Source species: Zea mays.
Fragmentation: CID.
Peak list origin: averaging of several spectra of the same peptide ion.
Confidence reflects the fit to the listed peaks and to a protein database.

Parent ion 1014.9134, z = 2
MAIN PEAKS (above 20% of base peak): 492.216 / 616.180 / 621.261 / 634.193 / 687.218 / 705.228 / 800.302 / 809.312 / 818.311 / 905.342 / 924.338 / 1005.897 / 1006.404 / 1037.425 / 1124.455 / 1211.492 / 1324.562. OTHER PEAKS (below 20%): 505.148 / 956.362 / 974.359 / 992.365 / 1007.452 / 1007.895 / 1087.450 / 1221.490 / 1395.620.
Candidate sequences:
1. EEMDEALSSLN(+0.98)GMEMEGR - confident
Modifications: deamidation on N11; Order not shown by the fragments: E1-D4, G12-M13, M15-R18
Labelled peaks: 492.22 (y4), 505.15 (b4), 616.18 (b5-H2O), 621.26 (y5), 634.19 (b5), 687.22 (b6-H2O), 705.23 (b6), 800.30 (b7-H2O), 809.31 (y7), 818.31 (b7), 905.34 (b8), 924.34 (y8), 974.36 (b9-H2O), 992.37 (b9), 1005.90 (p-H2O 2+), 1006.40 (p-NH3 2+), 1037.43 (y9), 1087.45 (b10-H2O), 1124.46 (y10), 1211.49 (y11), 1324.56 (y12), 1395.62 (y13)